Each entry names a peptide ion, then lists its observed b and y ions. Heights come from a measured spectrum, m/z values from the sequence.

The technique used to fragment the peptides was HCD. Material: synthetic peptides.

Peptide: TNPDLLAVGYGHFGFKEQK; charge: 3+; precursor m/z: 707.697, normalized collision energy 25
147.113: 2 (y1)
216.098: 25 (b2)
275.171: 2 (y2)
404.214: 1 (y3)
539.277: 1 (y9^2)
541.262: 1 (b5)
620.809: 1 (y10^2)
649.320: 9 (y11^2)
693.346: 1 (b13^2)
698.854: 11 (y12^2)
725.383: 1 (b7)
734.373: 21 (y13^2)
736.399: 2 (y6)
790.915: 16 (y14^2)
847.457: 11 (y15^2)
883.467: 2 (y7)
904.970: 8 (y16^2)
953.497: 100 (y17^2)
1077.548: 2 (y9)
1297.632: 3 (y11)
1467.738: 1 (y13)

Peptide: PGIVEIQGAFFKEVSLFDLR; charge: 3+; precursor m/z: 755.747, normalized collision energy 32
155.081: 96 (b2)
175.119: 83 (y1)
268.166: 100 (b3)
288.203: 94 (y2)
367.234: 38 (b4)
496.277: 50 (b5)
550.298: 27 (y4)
627.348: 25 (y10^2)
750.414: 74 (y6)
828.941: 54 (y14^2)
885.483: 81 (y15^2)
950.004: 71 (y16^2)
978.525: 55 (y8)
999.538: 57 (y17^2)
1084.591: 61 (y19^2)

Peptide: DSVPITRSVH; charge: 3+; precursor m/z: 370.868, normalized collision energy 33
156.077: 98 (y1)
203.066: 17 (b2)
255.145: 2 (y2)
300.167: 4 (y5^2)
342.177: 2 (y3)
356.709: 13 (y6^2)
405.235: 100 (y7^2)
454.769: 2 (y8^2)
498.278: 4 (y4)
498.285: 4 (y9^2)
599.326: 48 (y5)
712.410: 28 (y6)
809.463: 8 (y7)

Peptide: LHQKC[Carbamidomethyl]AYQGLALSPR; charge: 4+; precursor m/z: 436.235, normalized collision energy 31
136.589: 2 (y2^2)
175.119: 34 (y1)
180.106: 4 (y3^2)
236.648: 4 (y4^2)
251.150: 34 (b2)
254.156: 3 (b4^2)
272.172: 41 (y2)
343.836: 3 (b8^3)
359.204: 98 (y3)
369.689: 4 (b6^2)
379.209: 10 (b3)
451.221: 12 (b7^2)
472.288: 90 (y4)
507.304: 2 (b4)
515.250: 5 (b8^2)
543.325: 100 (y5)
543.761: 30 (b9^2)
600.303: 9 (b10^2)
635.822: 5 (b11^2)
656.409: 3 (y6)
667.334: 1 (b5)
738.372: 4 (b6)
746.390: 1 (y13^2)
901.435: 3 (b7)
1086.515: 2 (b9)

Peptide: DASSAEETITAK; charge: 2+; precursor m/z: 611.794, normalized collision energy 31
147.113: 30 (y1)
187.071: 100 (b2)
218.150: 21 (y2)
274.103: 32 (b3)
319.198: 41 (y3)
396.211: 6 (y7^2)
431.729: 5 (y8^2)
432.173: 5 (b5)
432.282: 11 (y4)
475.245: 5 (y9^2)
518.761: 7 (y10^2)
533.329: 20 (y5)
662.372: 36 (y6)
791.415: 73 (y7)
862.452: 70 (y8)
949.484: 63 (y9)
1036.516: 62 (y10)
1076.474: 51 (b11)

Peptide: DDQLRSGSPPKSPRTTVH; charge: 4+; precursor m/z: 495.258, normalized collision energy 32
156.077: 75 (y1)
229.124: 1 (y4^2)
231.061: 26 (b2)
255.145: 3 (y2)
314.656: 4 (b5^2)
341.530: 6 (y9^3)
355.701: 2 (y6^2)
356.193: 1 (y3)
359.120: 11 (b3)
373.880: 66 (y10^3)
386.683: 1 (b7^2)
399.217: 7 (y7^2)
402.891: 4 (y11^3)
421.898: 1 (y12^3)
430.199: 5 (b8^2)
450.909: 1 (y13^3)
457.241: 3 (y4)
463.264: 11 (y8^2)
478.725: 1 (b9^2)
502.943: 28 (y14^3)
511.791: 100 (y9^2)
540.637: 63 (y15^3)
560.317: 75 (y10^2)
583.324: 81 (y16^3)
603.833: 6 (y11^2)
608.318: 4 (b17^3)
621.666: 20 (y17^3)
628.305: 4 (b5)
632.344: 2 (y12^2)
675.860: 7 (y13^2)
710.394: 12 (y6)
715.337: 1 (b6)
772.358: 8 (b7)
797.426: 25 (y7)
859.390: 26 (b8)
862.440: 2 (b16^2)
925.521: 5 (y8)
1022.574: 6 (y9)

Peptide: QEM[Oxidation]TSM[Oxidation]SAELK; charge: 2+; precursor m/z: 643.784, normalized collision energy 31
147.113: 70 (y1)
258.108: 36 (b2)
260.197: 100 (y2)
389.239: 28 (y3)
405.144: 13 (b3)
460.277: 21 (y4)
515.233: 13 (y9^2)
547.309: 62 (y5)
694.344: 49 (y6)
781.376: 94 (y7)
882.424: 82 (y8)
1029.459: 40 (y9)
1158.502: 4 (y10)

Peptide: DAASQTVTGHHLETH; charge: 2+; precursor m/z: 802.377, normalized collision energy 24
156.077: 90 (y1)
187.071: 23 (b2)
257.124: 79 (y2)
258.108: 30 (b3)
345.140: 21 (b4)
386.167: 35 (y3)
473.199: 13 (b5)
499.251: 25 (y4)
566.281: 8 (y10^2)
574.247: 27 (b6)
630.310: 25 (y11^2)
636.310: 39 (y5)
673.315: 10 (b7)
673.826: 100 (y12^2)
674.318: 47 (b13^2)
709.345: 70 (y13^2)
724.842: 29 (b14^2)
744.863: 60 (y14^2)
773.369: 24 (y6)
774.363: 17 (b8)
830.390: 51 (y7)
831.384: 11 (b9)
931.438: 97 (y8)
968.443: 23 (b10)
1030.506: 46 (y9)
1105.502: 11 (b11)
1131.554: 50 (y10)
1218.586: 13 (b12)
1259.613: 10 (y11)
1346.645: 8 (y12)
1347.629: 30 (b13)
1448.676: 12 (b14)

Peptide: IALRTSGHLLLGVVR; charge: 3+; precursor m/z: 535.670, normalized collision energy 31
175.119: 7 (y1)
185.128: 2 (b2)
274.187: 2 (y2)
328.726: 1 (y6^2)
373.256: 3 (y3)
385.268: 1 (y7^2)
418.741: 100 (b8^2)
430.277: 42 (y4)
453.798: 2 (y8^2)
454.314: 1 (b4)
475.283: 64 (b9^2)
482.309: 1 (y9^2)
531.825: 31 (b10^2)
543.361: 62 (y5)
555.361: 1 (b5)
576.348: 1 (y11^2)
588.367: 9 (b11^2)
616.877: 4 (b12^2)
642.393: 1 (b6)
656.445: 61 (y6)
666.411: 2 (b13^2)
699.415: 18 (b7)
710.941: 6 (y13^2)
715.946: 1 (b14^2)
746.460: 10 (y14^2)
769.529: 21 (y7)
836.474: 26 (b8)
906.588: 1 (y8)
949.558: 2 (b9)
963.610: 1 (y9)
1062.642: 1 (b10)

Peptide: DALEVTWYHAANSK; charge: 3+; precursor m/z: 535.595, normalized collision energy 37
147.113: 34 (y1)
187.071: 95 (b2)
234.145: 28 (y2)
300.155: 24 (b3)
314.164: 28 (y6^2)
348.188: 19 (y3)
395.696: 17 (y7^2)
419.225: 39 (y4)
429.198: 8 (b4)
488.735: 28 (y8^2)
490.262: 76 (y5)
539.259: 46 (y9^2)
588.793: 10 (y10^2)
627.321: 100 (y6)
629.299: 8 (b11^2)
653.315: 7 (y11^2)
790.384: 87 (y7)
976.464: 35 (y8)
978.457: 3 (b8)
1077.511: 33 (y9)
1176.580: 7 (y10)